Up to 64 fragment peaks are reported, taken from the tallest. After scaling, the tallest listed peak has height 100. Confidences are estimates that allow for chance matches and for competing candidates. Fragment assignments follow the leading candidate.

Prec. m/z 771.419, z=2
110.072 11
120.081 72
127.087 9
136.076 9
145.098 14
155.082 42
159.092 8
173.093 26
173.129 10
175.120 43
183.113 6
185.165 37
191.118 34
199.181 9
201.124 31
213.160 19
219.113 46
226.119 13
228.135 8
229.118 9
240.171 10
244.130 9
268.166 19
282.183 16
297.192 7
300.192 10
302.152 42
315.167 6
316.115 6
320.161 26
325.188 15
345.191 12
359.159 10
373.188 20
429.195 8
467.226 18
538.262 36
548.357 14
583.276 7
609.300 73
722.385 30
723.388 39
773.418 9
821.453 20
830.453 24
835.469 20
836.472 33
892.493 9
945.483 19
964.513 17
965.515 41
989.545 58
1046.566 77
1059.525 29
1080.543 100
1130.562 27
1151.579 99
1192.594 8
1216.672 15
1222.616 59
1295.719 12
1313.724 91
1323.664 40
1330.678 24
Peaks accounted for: y1 +R (175.120) | y4 +IFL (548.357) | y7 +GTD (821.453) | y8 +A (892.493) | y9 +P (989.545) | y10 +G (1046.566) | y12 +GL (1216.672) | y13 +P (1313.724) | b2 +EV (229.118) | y13-H2O (1295.719) | a2 (201.124) | int. GPA (226.119) | int. GLG (228.135) | int. PGL (268.166) | int. PGLG (325.188) | immonium F (120.081)
Peptide matches:
#1 EVPGLGPAGTDIFLR [0.99]
PTMs: none; Formula: C70H112N18O21; From protein: Endonuclease (SRIMR7_05095, A0ABY3YU20); Residues: 135-149; Measured neutral mass: 1540.823 Da; Residues whose order the peaks leave open: E1-V2, G4-L5, G9-D11, I12-L14

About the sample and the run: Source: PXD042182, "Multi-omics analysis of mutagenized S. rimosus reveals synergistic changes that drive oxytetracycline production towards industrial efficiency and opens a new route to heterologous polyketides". This one is from Streptomyces rimosus subsp. rimosus. Sample conditions: material: cells. Digest: trypsin. The spectra were recorded on Q Exactive HF. Processing: isotope clusters collapsed and converted to charge 1; other peaks left as measured.